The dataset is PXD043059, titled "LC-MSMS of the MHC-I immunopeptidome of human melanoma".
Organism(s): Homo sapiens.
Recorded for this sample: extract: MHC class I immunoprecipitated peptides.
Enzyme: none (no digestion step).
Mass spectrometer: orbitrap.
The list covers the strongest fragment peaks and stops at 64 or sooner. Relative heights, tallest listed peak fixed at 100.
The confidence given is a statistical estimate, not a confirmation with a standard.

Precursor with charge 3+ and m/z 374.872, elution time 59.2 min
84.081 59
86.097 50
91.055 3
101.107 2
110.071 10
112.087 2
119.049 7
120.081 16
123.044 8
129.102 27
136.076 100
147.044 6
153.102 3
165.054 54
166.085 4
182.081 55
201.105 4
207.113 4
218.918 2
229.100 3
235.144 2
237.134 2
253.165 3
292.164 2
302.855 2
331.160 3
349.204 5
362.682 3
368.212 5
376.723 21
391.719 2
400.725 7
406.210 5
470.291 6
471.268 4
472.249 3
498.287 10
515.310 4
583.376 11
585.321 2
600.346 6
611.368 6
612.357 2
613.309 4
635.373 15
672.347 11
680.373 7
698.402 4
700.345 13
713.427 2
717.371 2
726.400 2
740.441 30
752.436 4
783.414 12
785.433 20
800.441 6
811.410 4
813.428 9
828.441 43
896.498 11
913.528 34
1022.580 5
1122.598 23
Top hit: KSDLRPMLY
Estimated probability: 99%
Runners-up: none
Mods: none | Chemical formula: C50H83N13O14S | Matched intensity: 50% | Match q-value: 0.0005 | Taxon: Homo sapiens | Observed mass: 1121.594 Da | Residues the ladder does not order: K1-D3, L4-R5
Fragment annotation: 136.076 -> imm. Y | 84.081 -> imm. K-17 | 182.081 -> y(1) | 86.097 -> imm. L/I | 828.441 -> b(7) | 1122.598 -> parent | 498.287 -> internal-LRPM | 680.373 -> b(6)-17 | 800.441 -> a(7) | 600.346 -> b(5) | 406.210 -> b(7)-17(2+) | 349.204 -> b(6)(2+) | 166.085 -> b(3)(2+) | 471.268 -> b(8)(2+) | 811.410 -> b(7)-17 | 472.249 -> internal-SDLR | 331.160 -> b(3) | 101.107 -> a(1) | 292.164 -> b(5)-17(2+) | 112.087 -> imm. R-17